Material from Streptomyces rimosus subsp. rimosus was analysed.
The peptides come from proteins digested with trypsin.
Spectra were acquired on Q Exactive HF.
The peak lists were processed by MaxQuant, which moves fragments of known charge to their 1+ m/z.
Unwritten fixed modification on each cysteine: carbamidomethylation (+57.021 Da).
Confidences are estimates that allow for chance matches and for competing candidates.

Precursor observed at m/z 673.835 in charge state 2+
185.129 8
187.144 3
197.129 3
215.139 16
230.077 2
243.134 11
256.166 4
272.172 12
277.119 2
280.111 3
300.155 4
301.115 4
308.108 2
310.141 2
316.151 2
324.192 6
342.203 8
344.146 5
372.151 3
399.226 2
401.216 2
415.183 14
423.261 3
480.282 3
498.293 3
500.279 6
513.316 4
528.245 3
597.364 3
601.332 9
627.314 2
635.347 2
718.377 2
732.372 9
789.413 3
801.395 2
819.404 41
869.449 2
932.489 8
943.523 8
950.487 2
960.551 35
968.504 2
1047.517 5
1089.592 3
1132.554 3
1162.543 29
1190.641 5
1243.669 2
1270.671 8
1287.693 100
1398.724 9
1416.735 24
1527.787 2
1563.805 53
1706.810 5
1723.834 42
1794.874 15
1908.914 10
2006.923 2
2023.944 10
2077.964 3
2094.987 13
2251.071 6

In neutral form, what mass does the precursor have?
1345.655 Da, i.e. (m/z − 1.00728) × 2.

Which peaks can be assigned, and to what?
y7	819.40
y10	1162.54
b4	415.18
y2	272.17
y6	732.37
y5	601.33
y8	932.49
b2	185.13
y4	500.28
y9	1047.52
int IDD	344.15
b3	300.16
y3	401.22
int DIS	316.15
y7-18	801.40

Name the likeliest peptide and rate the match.
AIDDISMTVEPR
Confidence: 0.99

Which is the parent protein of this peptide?
Phosphate import ATP-binding protein PstB (pstB, A0ABY3Z2T0), residues 19 to 30.

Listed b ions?
b2, b3 and b4.

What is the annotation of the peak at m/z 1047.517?
The peak at m/z 1047.517 is y9: the last 9 residues (DISMTVEPR), charge 1+.